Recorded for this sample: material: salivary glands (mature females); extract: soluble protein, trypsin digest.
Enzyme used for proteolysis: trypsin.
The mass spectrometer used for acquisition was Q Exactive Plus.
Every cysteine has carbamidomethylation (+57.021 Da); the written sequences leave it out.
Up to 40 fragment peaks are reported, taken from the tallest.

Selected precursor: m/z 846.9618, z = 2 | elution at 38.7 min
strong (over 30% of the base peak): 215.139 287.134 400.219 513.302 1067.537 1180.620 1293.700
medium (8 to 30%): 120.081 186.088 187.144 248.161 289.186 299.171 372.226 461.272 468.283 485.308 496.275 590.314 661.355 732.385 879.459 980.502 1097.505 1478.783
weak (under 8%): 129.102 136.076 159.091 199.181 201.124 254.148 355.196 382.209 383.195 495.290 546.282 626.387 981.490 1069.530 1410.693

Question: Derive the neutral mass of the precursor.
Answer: 1691.909 Da; that is (m/z − 1.00728) times 2.

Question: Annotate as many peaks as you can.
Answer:
248.16  y(2) +TK
461.27  y(4) +NV
590.31  y(5) +E
661.36  y(6) +A
732.39  y(7) +A
879.46  y(8) +F
980.50  y(9) +T
1067.54  y(10) +S
1180.62  y(11) +I
1293.70  y(12) +I
1478.78  y(14) +GQ
215.14  b(2) +IT
400.22  b(4) +GQ
513.30  b(5) +I
626.39  b(6) +I
129.10  y(1)-H2O
254.15  b(3)-H2O
382.21  b(4)-H2O
383.20  b(4)-NH3
495.29  b(5)-H2O
496.28  b(5)-NH3
187.14  a(2)
372.23  a(4)
485.31  a(5)
186.09  internal GQ
201.12  internal IS
287.13  internal TGQ
299.17  internal GQI
120.08  imm. F

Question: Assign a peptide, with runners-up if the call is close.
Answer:
  ITGQIISTFAAENVTK: 99%

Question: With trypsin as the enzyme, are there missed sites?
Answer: The peptide contains none.

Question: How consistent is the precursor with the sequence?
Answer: Calculation gives m/z 846.9620, hence an error of -0.2 ppm.